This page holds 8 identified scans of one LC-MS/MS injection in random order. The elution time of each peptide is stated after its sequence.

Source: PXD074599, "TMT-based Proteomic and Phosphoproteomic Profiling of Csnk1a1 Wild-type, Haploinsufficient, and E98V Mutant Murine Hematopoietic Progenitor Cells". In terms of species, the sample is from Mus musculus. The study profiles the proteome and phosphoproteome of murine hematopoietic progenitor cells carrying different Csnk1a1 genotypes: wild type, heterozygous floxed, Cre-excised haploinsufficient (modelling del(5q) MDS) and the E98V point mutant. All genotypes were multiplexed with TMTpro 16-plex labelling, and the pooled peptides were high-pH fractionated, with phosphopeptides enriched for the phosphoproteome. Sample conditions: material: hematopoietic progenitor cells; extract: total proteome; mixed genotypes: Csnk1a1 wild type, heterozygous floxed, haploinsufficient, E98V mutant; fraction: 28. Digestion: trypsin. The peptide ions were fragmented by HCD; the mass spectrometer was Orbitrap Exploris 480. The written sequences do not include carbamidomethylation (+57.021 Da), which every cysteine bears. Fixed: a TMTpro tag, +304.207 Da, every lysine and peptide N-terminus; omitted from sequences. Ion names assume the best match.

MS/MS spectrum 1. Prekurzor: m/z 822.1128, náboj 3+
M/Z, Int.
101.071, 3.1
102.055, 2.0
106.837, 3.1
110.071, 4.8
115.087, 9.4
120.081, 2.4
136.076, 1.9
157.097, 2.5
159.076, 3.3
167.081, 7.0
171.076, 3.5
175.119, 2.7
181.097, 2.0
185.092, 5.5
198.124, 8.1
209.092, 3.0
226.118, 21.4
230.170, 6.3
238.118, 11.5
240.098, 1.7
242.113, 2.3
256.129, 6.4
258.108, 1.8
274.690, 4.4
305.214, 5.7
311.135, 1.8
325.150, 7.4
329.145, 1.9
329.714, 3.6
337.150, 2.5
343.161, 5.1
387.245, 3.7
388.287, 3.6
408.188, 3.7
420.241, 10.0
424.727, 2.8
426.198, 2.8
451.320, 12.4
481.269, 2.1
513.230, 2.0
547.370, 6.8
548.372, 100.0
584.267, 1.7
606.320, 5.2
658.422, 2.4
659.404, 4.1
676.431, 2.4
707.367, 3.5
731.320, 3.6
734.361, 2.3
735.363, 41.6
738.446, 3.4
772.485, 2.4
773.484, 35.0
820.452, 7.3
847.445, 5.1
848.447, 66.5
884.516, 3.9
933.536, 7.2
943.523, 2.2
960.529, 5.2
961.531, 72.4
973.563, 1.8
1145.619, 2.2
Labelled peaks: y1 at 451.32, y2 at 548.37, y2++ at 274.69, y3 at 676.43, y4 at 773.48, y4++ at 387.25, y6 at 973.56, b1 at 420.24, b2 at 606.32, b3 at 735.36, b4 at 848.45, b5 at 961.53, b7 at 1145.62, y3-H2O at 658.42, y3-NH3 at 659.40, y5-H2O at 884.52, b5-H2O at 943.52, a3 at 707.37, a4 at 820.45, a5 at 933.54, PS-CO internal at 157.10, SA internal at 159.08, PS-H2O internal at 167.08, PS internal at 185.09, PQ-CO internal at 198.12, PQ internal at 226.12, PSA-H2O internal at 238.12, PSA internal at 256.13, PSAS internal at 343.16, AEPQ internal at 426.20, immonium Q at 101.07, immonium E at 102.06, intact tag at 305.21
Plausible peptides:
1. DWELLPSASTSAEPQPK (99%)
Recorded at 16.1 min

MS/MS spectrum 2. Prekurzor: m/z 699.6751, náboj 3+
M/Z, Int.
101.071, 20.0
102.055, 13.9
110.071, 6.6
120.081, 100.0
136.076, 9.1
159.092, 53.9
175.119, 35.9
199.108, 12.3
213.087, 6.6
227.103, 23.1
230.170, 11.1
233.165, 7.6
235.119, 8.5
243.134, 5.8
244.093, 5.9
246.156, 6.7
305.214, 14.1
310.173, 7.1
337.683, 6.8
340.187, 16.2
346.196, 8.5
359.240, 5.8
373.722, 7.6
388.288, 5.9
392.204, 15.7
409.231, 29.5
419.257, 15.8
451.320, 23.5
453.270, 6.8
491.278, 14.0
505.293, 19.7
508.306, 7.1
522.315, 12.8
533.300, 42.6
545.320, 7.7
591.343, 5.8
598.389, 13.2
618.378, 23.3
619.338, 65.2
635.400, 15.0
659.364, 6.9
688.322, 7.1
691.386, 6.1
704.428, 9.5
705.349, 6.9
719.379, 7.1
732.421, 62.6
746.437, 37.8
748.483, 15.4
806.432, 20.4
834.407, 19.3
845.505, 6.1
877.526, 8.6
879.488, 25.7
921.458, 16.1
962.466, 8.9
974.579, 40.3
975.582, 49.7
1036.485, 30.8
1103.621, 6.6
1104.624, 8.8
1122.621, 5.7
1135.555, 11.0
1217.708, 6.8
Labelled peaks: y1 at 175.12, y2 at 246.16, y3 at 359.24, y4 at 545.32, y5 at 659.36, y6 at 806.43, y7 at 921.46, y8 at 1036.49, y9 at 1135.56, b1 at 419.26, b2 at 533.30, b3 at 719.38, b4 at 834.41, b5 at 962.47, a3 at 691.39, immonium Q at 101.07, immonium F at 120.08, immonium W at 159.09, intact tag at 305.21
Plausible peptides:
1. NNWDQVDDFNWLAR (99%)
Recorded at 18.1 min

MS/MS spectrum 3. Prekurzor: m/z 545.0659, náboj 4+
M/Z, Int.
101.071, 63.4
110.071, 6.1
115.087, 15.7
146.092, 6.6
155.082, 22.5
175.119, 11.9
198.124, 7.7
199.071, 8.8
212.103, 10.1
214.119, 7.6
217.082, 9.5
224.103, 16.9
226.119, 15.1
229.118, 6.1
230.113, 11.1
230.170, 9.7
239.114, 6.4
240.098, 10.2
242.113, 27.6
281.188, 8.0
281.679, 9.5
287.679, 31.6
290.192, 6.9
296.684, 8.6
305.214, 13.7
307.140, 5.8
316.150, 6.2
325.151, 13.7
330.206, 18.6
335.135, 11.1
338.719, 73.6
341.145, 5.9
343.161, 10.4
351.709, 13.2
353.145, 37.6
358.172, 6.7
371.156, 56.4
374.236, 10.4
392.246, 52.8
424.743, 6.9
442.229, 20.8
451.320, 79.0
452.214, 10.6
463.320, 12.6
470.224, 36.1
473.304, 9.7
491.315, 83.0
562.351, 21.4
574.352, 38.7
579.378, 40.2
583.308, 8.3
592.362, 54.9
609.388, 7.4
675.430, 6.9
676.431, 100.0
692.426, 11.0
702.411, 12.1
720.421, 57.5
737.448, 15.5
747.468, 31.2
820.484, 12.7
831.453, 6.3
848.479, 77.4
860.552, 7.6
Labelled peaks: y1 at 451.32, y2 at 579.38, y2++ at 290.19, y3 at 676.43, y3++ at 338.72, y4 at 747.47, y4++ at 374.24, y5 at 860.55, b1 at 392.25, b2 at 491.32, b3 at 592.36, b4 at 720.42, b5 at 848.48, y2-NH3 at 562.35, y2-NH3++ at 281.68, y3-NH3++ at 330.21, b2-H2O at 473.30, b3-H2O at 574.35, b4-H2O at 702.41, b5-NH3 at 831.45, a2 at 463.32, a4 at 692.43, a5 at 820.48, PG internal at 155.08, QP-CO internal at 198.12, SE-H2O internal at 199.07, TQ-H2O internal at 212.10, SE internal at 217.08, PGS-H2O internal at 224.10, QP internal at 226.12, EV internal at 229.12, TQ internal at 230.11, PGS internal at 242.11, SEV internal at 316.15, TQQ internal at 358.17, PGSE internal at 371.16, PGSEV internal at 470.22, PGSEVI internal at 583.31, immonium Q at 101.07, intact tag at 305.21
Plausible peptides:
1. SVTQQPGSEVIAPQK (99%)
Recorded at 11.1 min

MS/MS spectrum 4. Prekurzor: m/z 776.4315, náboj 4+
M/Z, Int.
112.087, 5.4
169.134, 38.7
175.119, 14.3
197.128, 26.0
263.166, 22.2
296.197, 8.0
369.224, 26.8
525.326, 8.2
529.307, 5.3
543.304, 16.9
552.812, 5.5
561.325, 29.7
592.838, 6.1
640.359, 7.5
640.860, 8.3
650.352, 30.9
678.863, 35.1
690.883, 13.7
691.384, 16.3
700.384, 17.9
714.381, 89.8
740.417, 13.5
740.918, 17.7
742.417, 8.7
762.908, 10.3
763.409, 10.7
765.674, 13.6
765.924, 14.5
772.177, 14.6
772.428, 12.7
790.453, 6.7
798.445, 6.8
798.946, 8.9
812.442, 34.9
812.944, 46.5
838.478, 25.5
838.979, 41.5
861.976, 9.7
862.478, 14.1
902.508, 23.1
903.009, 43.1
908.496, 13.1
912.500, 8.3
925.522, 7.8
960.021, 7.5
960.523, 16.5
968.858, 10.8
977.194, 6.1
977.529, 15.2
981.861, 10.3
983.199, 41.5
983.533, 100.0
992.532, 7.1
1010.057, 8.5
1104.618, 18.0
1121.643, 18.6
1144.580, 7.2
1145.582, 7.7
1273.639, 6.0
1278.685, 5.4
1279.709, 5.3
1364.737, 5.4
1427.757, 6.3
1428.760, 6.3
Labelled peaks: y1 at 175.12, y3 at 369.22, y4 at 525.33, y4++ at 263.17, y8 at 925.52, y10 at 1121.64, y10++ at 561.33, y12 at 1279.71, y12++ at 640.36, y13++ at 690.88, y14++ at 740.42, y16++ at 838.48, y18++ at 902.51, y19++ at 960.02, b8++ at 543.30, b9++ at 592.84, b10++ at 650.35, b11++ at 678.86, b12 at 1427.76, b12++ at 714.38, b13++ at 762.91, b14++ at 812.44, b15++ at 861.98, b16++ at 912.50, y8-NH3 at 908.50, y10-NH3 at 1104.62, y10-NH3++ at 552.81, b5-NH3 at 742.42, parent-NH3++++ at 772.18, PV-CO internal at 169.13, PV internal at 197.13, PVV internal at 296.20, immonium R-NH3 at 112.09, y12++ isotope at 640.86, y13++ isotope at 691.38, y14++ isotope at 740.92, b13++ isotope at 763.41, parent-NH3++++ isotope at 772.43, b14++ isotope at 812.94, y16++ isotope at 838.98, b15++ isotope at 862.48, y18++ isotope at 903.01, y19++ isotope at 960.52, b12 isotope at 1428.76
Plausible peptides:
1. SRGPGPTQVDGAPVVTGTPVGTLERPPR (99%)
Recorded at 11.3 min

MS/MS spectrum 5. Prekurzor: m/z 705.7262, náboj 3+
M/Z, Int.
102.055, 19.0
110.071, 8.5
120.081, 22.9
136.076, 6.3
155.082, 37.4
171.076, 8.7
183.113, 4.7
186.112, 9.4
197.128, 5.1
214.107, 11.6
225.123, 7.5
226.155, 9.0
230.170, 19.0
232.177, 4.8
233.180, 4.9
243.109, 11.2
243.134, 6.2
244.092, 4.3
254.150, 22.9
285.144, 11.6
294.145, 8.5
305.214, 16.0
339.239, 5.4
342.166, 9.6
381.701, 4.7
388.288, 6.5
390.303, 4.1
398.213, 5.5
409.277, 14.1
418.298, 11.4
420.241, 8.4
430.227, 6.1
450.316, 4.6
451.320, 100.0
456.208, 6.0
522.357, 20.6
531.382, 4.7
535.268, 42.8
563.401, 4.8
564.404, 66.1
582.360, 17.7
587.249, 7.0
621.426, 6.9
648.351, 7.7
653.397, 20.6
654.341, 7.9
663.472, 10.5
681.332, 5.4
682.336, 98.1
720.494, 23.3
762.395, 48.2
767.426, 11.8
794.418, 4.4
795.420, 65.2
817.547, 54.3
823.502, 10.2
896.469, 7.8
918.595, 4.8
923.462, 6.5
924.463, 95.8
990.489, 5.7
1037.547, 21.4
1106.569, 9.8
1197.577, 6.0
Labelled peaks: y1 at 451.32, y2 at 564.40, y3 at 663.47, y4 at 720.49, y5 at 817.55, y5++ at 409.28, y6 at 918.60, b1 at 420.24, b2 at 535.27, b3 at 682.34, b4 at 795.42, b5 at 924.46, b6 at 1037.55, b7 at 1197.58, a3 at 654.34, a4 at 767.43, a5 at 896.47, PG internal at 155.08, IE-H2O internal at 225.12, IE internal at 243.13, PGV internal at 254.15, immonium E at 102.06, immonium F at 120.08, intact tag at 305.21
Plausible peptides:
1. DDFIELCTPGVIK (99%)
Recorded at 17.7 min

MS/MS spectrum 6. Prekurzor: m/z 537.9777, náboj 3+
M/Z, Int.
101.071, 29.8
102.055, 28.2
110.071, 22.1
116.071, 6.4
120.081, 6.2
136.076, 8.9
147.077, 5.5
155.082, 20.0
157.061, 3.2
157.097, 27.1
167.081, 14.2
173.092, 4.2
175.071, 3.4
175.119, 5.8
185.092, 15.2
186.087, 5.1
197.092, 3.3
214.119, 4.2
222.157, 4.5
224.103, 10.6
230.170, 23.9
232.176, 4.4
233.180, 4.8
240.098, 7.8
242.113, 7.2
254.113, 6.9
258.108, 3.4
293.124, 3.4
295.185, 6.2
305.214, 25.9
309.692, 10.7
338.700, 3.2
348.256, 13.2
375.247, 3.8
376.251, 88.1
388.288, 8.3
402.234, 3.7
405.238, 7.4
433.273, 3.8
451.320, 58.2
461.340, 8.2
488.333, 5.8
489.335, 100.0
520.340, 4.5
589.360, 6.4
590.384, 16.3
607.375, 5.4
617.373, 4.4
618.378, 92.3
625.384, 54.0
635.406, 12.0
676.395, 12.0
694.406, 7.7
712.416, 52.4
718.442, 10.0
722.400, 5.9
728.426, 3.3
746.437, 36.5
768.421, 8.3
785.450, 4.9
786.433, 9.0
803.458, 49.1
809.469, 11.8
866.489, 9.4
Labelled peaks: y1 at 451.32, y3 at 625.38, y4 at 712.42, y5 at 809.47, y5++ at 405.24, y6 at 866.49, b1 at 376.25, b2 at 489.34, b3 at 618.38, b4 at 746.44, b5 at 803.46, y2-H2O at 520.34, y3-H2O at 607.38, y4-H2O at 694.41, b4-H2O at 728.43, b5-H2O at 785.45, b5-NH3 at 786.43, a1 at 348.26, a2 at 461.34, a3 at 590.38, a4 at 718.44, SS-CO internal at 147.08, GP internal at 155.08, SS-H2O internal at 157.06, PS-CO internal at 157.10, PS-H2O internal at 167.08, SS internal at 175.07, PS internal at 185.09, QG internal at 186.09, GPS-H2O internal at 224.10, EQ-H2O internal at 240.10, GPS internal at 242.11, EQ internal at 258.11, immonium Q at 101.07, immonium E at 102.06, intact tag at 305.21
Plausible peptides:
1. ALEQGPSSSK (99%)
Recorded at 8.4 min

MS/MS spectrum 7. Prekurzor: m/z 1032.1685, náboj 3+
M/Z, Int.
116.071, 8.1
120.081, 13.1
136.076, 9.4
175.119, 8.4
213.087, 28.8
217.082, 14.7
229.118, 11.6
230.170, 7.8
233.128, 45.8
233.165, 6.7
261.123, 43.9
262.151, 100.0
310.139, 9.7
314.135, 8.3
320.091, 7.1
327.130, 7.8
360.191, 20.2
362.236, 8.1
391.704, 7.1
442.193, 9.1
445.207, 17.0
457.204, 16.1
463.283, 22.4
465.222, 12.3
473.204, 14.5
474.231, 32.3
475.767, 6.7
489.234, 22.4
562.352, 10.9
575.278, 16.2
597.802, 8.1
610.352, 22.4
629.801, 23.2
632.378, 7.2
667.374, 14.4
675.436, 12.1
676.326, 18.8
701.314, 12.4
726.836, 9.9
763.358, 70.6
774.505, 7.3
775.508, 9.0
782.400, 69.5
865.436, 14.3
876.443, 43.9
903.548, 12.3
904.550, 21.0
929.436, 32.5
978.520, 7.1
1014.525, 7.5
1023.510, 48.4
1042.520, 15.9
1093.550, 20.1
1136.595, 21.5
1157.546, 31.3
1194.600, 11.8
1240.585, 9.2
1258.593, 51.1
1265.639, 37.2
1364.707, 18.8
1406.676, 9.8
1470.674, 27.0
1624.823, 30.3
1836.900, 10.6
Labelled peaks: y1 at 175.12, y2 at 262.15, y4 at 474.23, y5 at 575.28, y6 at 676.33, y7 at 763.36, y8 at 876.44, y9 at 1023.51, y10 at 1136.60, y11 at 1265.64, y12 at 1364.71, y14 at 1624.82, y16 at 1836.90, b1 at 362.24, b2 at 463.28, b3 at 610.35, b4 at 667.37, b5 at 782.40, b6 at 929.44, b7 at 1042.52, b8 at 1157.55, b9 at 1258.59, b11 at 1470.67, y4-NH3 at 457.20, b6-CH4SO at 865.44, b7-CH4SO at 978.52, b8-CH4SO at 1093.55, b9-CH4SO at 1194.60, b9-H2O at 1240.59, b11-CH4SO at 1406.68, a7 at 1014.53, PD internal at 213.09, DT internal at 217.08, LD internal at 229.12, PY-CO internal at 233.13, PY internal at 261.12, PDP internal at 310.14, DTP internal at 314.14, GDM[Oxidation] internal at 320.09, PYV internal at 360.19, PDPY internal at 473.20, PYVE internal at 489.23, PDPYVE internal at 701.31, immonium F at 120.08, immonium Y at 136.08
Plausible peptides:
1. GTFGDM[Oxidation]LDTPDPYVELFISTTPDSR (99%)
Recorded at 19.9 min

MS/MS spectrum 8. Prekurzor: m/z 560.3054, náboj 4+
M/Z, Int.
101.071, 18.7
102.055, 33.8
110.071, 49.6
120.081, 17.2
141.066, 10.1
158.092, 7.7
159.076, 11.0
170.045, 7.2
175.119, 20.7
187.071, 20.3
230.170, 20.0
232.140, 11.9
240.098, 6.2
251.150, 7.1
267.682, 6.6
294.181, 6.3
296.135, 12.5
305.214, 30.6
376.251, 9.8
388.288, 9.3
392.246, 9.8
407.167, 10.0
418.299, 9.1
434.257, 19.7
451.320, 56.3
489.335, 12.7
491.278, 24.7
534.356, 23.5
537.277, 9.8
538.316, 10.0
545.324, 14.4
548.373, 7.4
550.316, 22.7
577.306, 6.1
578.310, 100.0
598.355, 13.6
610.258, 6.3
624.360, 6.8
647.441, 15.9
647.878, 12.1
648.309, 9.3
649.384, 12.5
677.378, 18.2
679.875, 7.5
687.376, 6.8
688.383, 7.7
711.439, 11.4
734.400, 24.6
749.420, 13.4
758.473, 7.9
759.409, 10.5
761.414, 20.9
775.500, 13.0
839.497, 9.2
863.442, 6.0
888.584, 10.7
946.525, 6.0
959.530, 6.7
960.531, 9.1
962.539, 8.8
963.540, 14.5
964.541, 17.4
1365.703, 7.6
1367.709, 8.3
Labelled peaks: y1 at 451.32, y2 at 598.36, y3 at 711.44, y4 at 839.50, y6++ at 545.32, y8++ at 624.36, y9++ at 688.38, b1 at 434.26, b2 at 491.28, b3 at 578.31, b4 at 677.38, b5 at 734.40, b6 at 863.44, y2-CH4SO at 534.36, y3-CH4SO at 647.44, y4-CH4SO at 775.50, y5-CH4SO at 888.58, y9-NH3++ at 679.88, a3 at 550.32, a4 at 649.38, GT-H2O internal at 141.07, GT internal at 159.08, GE internal at 187.07, HL internal at 251.15, GTH internal at 296.14, immonium Q at 101.07, immonium E at 102.06, immonium H at 110.07, intact tag at 305.21
Plausible peptides:
1. EGSVGEQGTHLQLM[Oxidation]K (99%)
Recorded at 10.2 min